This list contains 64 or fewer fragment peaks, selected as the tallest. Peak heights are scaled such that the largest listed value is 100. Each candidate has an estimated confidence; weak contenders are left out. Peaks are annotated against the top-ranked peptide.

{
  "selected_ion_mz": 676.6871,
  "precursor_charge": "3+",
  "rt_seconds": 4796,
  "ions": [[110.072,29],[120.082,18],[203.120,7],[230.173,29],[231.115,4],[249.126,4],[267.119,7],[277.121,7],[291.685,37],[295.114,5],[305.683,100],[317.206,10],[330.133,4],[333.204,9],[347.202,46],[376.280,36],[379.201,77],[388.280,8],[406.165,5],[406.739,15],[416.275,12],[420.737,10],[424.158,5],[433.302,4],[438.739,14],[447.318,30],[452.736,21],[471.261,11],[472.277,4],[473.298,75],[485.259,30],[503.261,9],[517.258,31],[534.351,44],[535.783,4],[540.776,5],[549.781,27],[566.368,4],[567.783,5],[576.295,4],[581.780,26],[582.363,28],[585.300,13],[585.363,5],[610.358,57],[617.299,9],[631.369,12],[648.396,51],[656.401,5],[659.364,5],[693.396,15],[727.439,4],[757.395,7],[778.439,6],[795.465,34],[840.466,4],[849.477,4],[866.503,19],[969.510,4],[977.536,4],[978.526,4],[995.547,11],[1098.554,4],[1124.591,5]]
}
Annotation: y1+ +K(tmt) at 376.280 | y2+ +A at 447.318 | y3+ +S at 534.351 | y4+ +N at 648.396 | y5+ +F at 795.465 | y6+ +A at 866.503 | y7+ +E at 995.547 | y8+ +E at 1124.591 | b1+ +(tmt)-S at 317.206 | b2+ +V at 416.275 | b3+ +G at 473.298 | b4+ +H at 610.358 | b4++ at 305.683 | b5+ +M(ox) at 757.395 | b5++ at 379.201 | b6++ +F at 452.736 | b7++ +E at 517.258 | b8++ +E at 581.780 | b9++ +A at 617.299 | y4-NH3+ at 631.369 | y5-NH3+ at 778.439 | y6-NH3+ at 849.477 | y7-H2O+ at 977.536 | y7-NH3+ at 978.526 | b5-CH4SO+ at 693.396 | b6-CH4SO+ at 840.466 | b7-CH4SO+ at 969.510 | b8-CH4SO+ at 1098.554 | a2+ at 388.280 | a4+ at 582.363 | int(FE-CO) at 249.126 | int(M(ox)F-CO) at 267.119 | int(FE) at 277.121 | int(M(ox)F) at 295.114 | int(EEA) at 330.133 | int(FEE) at 406.165 | int(M(ox)FE) at 424.158 | imm H at 110.072 | imm F at 120.082 | whole tag at 230.173
Hits:
1. (tmt)-SVGHM(ox)FEEAFNSAK(tmt) (99%)
Modified residues: a TMT 6/10/11-plex tag on the N-terminus, oxidation on M5 and a TMT 6/10/11-plex tag on K14
Calculated mass: 2027.0188 Da
Backbone bonds with an ion: 13 of 13
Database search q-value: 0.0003
Order not shown by the fragments: none

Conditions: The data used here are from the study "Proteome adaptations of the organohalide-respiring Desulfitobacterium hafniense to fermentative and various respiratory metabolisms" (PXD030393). In terms of species, the sample is from Desulfitobacterium hafniense DCB-2. Sample details: strain: DCB-2; material: cells; extract: OFF-Gel peptide fraction; fraction: 05. Protease: trypsin. Data were collected with HCD fragmentation on Orbitrap Fusion Lumos.